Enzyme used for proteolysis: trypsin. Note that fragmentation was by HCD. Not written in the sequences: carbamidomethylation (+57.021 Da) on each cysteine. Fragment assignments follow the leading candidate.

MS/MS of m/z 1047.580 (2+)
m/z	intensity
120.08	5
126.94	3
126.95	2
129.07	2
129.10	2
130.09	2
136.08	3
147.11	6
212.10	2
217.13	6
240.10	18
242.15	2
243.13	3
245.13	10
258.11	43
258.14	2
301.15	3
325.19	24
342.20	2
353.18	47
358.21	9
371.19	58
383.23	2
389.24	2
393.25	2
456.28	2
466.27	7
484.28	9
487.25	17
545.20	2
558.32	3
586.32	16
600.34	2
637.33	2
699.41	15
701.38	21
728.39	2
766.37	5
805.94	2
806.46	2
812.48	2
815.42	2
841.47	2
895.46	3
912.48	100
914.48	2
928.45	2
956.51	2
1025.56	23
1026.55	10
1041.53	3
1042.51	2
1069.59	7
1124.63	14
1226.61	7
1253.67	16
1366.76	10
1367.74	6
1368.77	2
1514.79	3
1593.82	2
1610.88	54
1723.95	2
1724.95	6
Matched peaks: 147.11 [y(1)], 389.24 [y(3)], 701.38 [y(6)], 815.42 [y(7)], 912.48 [y(8)], 1025.56 [y(9)], 1124.63 [y(10)], 1253.67 [y(11)], 1366.76 [y(12)], 1610.88 [y(14)], 805.94 [y(14)^2+], 1723.95 [y(15)], 258.11 [b(2)], 371.19 [b(3)], 484.28 [b(4)], 728.39 [b(6)], 841.47 [b(7)], 1069.59 [b(9)], 129.10 [y(1)-H2O], 130.09 [y(1)-NH3], 258.14 [y(2)-H2O], 586.32 [y(5)-H2O], 895.46 [y(8)-NH3], 240.10 [b(2)-H2O], 353.18 [b(3)-H2O], 466.27 [b(4)-H2O], 456.28 [a(4)], 212.10 [int(PN)], 217.13 [int(PF-CO)], 242.15 [int(QI)], 243.13 [int(LE)], 245.13 [int(PF)], 325.19 [int(IPN)], 342.20 [int(LEV)], 358.21 [int(LPF)], 487.25 [int(PFLE)], 637.33 [int(PNPSQL)], 699.41 [int(PFLEVI)], 120.08 [imm F]
Top candidate: EQILPFLEVIPNPSQLEK (99%)
Chemical formula: C97H156N22O29
Intensity explained: 88%
Bonds covered: 12 of 17